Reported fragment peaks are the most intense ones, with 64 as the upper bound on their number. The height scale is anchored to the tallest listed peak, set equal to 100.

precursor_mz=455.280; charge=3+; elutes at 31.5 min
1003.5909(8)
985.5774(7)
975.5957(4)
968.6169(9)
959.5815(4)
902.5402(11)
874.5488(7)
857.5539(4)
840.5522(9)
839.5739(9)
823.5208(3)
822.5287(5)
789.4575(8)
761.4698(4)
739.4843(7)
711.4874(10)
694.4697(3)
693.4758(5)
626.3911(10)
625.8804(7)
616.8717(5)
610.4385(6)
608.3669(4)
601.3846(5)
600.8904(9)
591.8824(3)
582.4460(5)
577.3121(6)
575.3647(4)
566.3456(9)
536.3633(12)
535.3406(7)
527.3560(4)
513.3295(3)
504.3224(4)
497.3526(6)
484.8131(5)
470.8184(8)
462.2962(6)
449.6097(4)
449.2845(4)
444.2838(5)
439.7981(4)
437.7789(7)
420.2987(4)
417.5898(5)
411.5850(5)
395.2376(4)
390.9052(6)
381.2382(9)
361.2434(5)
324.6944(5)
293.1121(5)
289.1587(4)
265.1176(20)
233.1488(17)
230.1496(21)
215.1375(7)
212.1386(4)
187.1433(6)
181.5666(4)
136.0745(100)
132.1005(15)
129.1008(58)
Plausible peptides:
* YEKRVLITKTL - 0.99
PTMs: none
Molecular formula: C63H110N16O17
Monoisotopic mass: 1362.8235 Da
Matched intensity: 57%
Bond coverage: 8 of 10
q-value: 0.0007
Taxon: Homo sapiens
Precursor neutral mass: 1362.818 Da
Residues whose order the peaks leave open: K3-R4, V5-L6
Ions assigned:
* 132.1005 = y1 +L
* 233.1488 = y2 +T
* 361.2434 = y3 +K
* 462.2962 = y4 +T
* 536.3633 = y9^2
* 600.8904 = y10^2 +E
* 293.1121 = b2 +YE
* 577.3121 = b4 +KR
* 289.1587 = b4^2
* 789.4575 = b6 +VL
* 395.2376 = b6^2
* 902.5402 = b7 +I
* 1003.5909 = b8 +T
* 566.3456 = b9^2 +K
* 616.8717 = b10^2 +T
* 215.1375 = y2-H2O
* 444.2838 = y4-H2O
* 527.3560 = y9-H2O^2
* 591.8824 = y10-H2O^2
* 985.5774 = b8-H2O
* 608.3669 = b10-NH3^2
* 265.1176 = a2
* 761.4698 = a6
* 874.5488 = a7
* 975.5957 = a8
* 449.2845 = parent-H2O^3
* 449.6097 = parent-NH3^3
* 212.1386 = internal-TK-H2O
* 230.1496 = internal-TK
* 497.3526 = internal-KRVL
* 136.0745 = immonium Y

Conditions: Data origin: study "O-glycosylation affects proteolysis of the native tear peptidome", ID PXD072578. organism=Homo sapiens. Protease treatment was omitted before the peptides were measured. Instrument used: Orbitrap Eclipse. Fragmentation used: HCD.